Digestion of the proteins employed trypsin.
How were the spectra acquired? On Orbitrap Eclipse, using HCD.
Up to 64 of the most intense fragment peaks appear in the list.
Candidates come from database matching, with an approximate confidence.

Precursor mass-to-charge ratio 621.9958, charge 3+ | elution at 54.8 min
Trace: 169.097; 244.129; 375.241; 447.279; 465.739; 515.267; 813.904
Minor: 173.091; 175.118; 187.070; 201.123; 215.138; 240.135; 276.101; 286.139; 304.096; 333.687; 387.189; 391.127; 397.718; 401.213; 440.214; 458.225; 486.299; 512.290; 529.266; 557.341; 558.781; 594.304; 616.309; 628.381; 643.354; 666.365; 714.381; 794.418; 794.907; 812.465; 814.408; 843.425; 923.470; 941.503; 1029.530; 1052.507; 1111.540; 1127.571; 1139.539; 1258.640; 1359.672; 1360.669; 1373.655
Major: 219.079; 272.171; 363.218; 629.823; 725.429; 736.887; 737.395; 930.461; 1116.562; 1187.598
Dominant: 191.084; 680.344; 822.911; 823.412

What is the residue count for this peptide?
A total of 20 residues.

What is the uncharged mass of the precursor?
The value is 1862.966 Da, the product of (m/z − 1.00728) and 3.

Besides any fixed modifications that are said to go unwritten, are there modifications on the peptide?
No modification to report.

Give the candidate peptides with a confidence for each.
RGLGAGPGAGEESPAATLPR - 0.90

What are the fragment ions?
175.118 y1+ | 272.171 y2+ | 486.299 y4+ | 557.341 y5+ | 628.381 y6+ | 725.429 y7+ | 363.218 y7++ | 812.465 y8+ | 941.503 y9+ | 1127.571 y11+ | 512.290 b6+ | 666.365 b8+ | 333.687 b8++ | 737.395 b9+ | 794.418 b10+ | 397.718 b10++ | 923.470 b11+ | 1052.507 b12+ | 1139.539 b13+ | 1360.669 b16-H2O+ | 1111.540 a13+ | 616.309 precursor-NH3+++ | 240.135 internal-PAA | 244.129 internal-AAT
Apparently also in the isolation window: SMGDITAASVSEANKEPR, charge 3, m/z 621.63; its peaks: 219.079 b2+ | 276.101 b3+ | 391.127 b4+ | 401.213 y3+ | 643.354 y5+ | 843.425 y7+ | 930.461 y8+ | 1029.530 y9+ | 1116.562 y10+ | 1187.598 y11+ | 1258.640 y12+